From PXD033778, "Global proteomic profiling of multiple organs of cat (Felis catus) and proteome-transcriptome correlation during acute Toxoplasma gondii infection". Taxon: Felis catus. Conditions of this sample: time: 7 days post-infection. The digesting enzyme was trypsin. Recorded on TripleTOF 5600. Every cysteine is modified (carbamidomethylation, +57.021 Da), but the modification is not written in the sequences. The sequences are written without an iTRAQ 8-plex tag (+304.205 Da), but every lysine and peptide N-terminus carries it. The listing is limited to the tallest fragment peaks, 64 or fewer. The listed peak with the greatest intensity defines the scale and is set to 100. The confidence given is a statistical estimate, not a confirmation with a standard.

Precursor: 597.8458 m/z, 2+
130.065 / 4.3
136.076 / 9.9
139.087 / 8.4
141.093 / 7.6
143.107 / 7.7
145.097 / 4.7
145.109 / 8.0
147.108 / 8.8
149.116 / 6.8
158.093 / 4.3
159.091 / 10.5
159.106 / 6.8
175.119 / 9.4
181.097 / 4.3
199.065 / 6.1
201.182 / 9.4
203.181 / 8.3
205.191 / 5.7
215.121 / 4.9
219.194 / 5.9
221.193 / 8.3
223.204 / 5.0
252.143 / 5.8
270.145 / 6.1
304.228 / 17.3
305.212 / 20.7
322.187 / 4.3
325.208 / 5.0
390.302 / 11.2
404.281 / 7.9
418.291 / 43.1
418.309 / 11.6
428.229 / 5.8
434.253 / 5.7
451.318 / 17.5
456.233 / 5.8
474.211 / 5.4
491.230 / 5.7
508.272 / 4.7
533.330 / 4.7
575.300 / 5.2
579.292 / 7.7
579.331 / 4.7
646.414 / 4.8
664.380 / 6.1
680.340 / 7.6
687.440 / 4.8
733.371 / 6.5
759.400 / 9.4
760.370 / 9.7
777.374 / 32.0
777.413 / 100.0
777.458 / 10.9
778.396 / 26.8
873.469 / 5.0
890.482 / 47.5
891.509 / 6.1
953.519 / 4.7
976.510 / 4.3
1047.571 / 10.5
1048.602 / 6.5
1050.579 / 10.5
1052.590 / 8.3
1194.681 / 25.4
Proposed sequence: IPTAWFR [low, 50%] or LPTAWFR [low, 50%]
Leucine and isoleucine cannot be told apart here.
Measured neutral mass: 1193.677 Da
Fragment assignments for the leading candidate:
- 158.093: y1-NH3+
- 159.091: imm W
- 175.119: y1+
- 270.145: internal PTA
- 305.212: cleaved tag
- 322.187: y2+
- 390.302: a1+
- 418.291: b1+
- 491.230: y3-NH3+
- 508.272: y3+
- 579.292: y4+
- 680.340: y5+
- 687.440: b4+
- 759.400: y6-H2O+
- 760.370: y6-NH3+
- 777.413: y6+